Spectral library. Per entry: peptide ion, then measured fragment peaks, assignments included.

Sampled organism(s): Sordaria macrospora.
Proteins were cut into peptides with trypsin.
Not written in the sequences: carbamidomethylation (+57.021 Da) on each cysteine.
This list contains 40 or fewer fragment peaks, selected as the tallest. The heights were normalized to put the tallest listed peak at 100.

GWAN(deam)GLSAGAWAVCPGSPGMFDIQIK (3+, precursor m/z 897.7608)
214.118 3
216.114 4 a2
224.102 3 internal PGS-H2O
242.113 12 internal PGS
244.109 11 b2
260.197 3 y2
388.256 6 y3
402.140 7
501.338 9 y4
526.242 5
544.250 4
548.216 9 internal PGMFD
572.278 5
600.281 7 b6
616.368 4 y5
625.304 4
643.313 6
763.442 9 y6
789.345 11
829.376 4
868.388 6 b10-H2O
886.404 6 b10
894.472 7 y7
902.437 10
951.499 15 y8
1030.470 7
1048.550 100 y9
1050.546 5
1072.468 6 b11
1117.559 7 y10-H2O
1125.503 6 b12-H2O
1135.572 15 y10
1143.541 13 b12
1192.609 12 y11
1242.580 6 b13
1271.635 4 y12-H2O
1272.618 4 y12-NH3
1289.657 93 y12
1431.663 8 y13-H2O
1449.692 21 y13
Match probability: 95%

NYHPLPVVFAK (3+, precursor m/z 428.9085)
98.981 18
110.072 26 immonium H
120.081 21 immonium F
129.102 30 y1-H2O
130.086 20 y1-NH3
136.076 14 immonium Y
147.113 42 y1
169.133 24 internal PV-CO
183.149 13
197.129 20 internal PV
208.954 28
218.150 60 y2
235.120 10 internal HP
247.144 15 internal VF
269.642 14
282.134 23
290.647 9
296.197 17 internal PVV
299.161 21
301.129 20 internal YH
330.707 19 y6^2+
359.028 14
365.219 70 y3
381.119 22
397.162 18 b3-H2O
399.271 12
415.173 36 b3
433.298 16
464.287 100 y4
471.313 10
521.250 13
549.245 13
563.355 32 y5
566.276 18
591.255 26
597.316 11 a5
608.283 15 b5-NH3
625.310 57 b5
660.409 50 y6
870.550 26 y8
Match probability: 99%

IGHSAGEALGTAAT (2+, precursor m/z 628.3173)
110.072 18 immonium H
120.066 29 y1
130.050 7
143.082 8 internal AA
173.092 48 y2-H2O
191.103 27 y2
198.525 5
212.103 14
244.130 27 y3-H2O
254.150 11
301.150 9 internal GTAA
308.171 13 b3
362.176 11 b8^2+
395.204 6 b4
402.198 12 y5-H2O
404.718 8
418.714 12 b9^2+
447.228 8 b10^2+
466.238 13 b5
467.723 5
474.749 8
488.746 68 b11-H2O^2+
510.266 13
524.260 17 b12-H2O^2+
610.260 11
619.311 5 p-H2O^2+
652.304 23 b7
705.332 6 b8-H2O
723.341 100 b8
780.371 11
808.423 5
836.423 42 b9
863.399 15
893.447 29 b10
934.427 10
952.443 5
976.482 34 b11-H2O
994.495 16 b11
1047.509 13 b12-H2O
1065.523 12 b12
Match probability: 99%

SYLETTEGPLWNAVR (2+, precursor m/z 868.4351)
120.079 4
129.102 4
136.075 10 immonium Y
175.119 11 y1
185.092 3
213.088 4
215.139 5 internal LE-CO
223.108 32 a2
243.133 15 internal LE
251.103 40 b2
274.187 4 y2
277.154 3 internal YL
314.139 3
326.170 5 internal LET-H2O
344.181 5 internal LET
345.225 6 y3
346.177 3 b3-H2O
364.187 15 b3
407.092 4
459.268 16 y4
475.221 4 b4-H2O
493.228 6 b4
576.269 3 b5-H2O
645.347 14 y5
659.300 4
677.311 3 b6-H2O
758.429 3 y6
855.484 50 y7
895.472 4 y8-NH3
912.504 100 y8
1023.529 4 y9-H2O
1041.548 52 y9
1142.596 52 y10
1143.583 3
1207.605 5
1225.621 5 y11-H2O
1243.639 60 y11
1354.676 9 y12-H2O
1372.677 38 y12
1485.762 9 y13
Match probability: 99%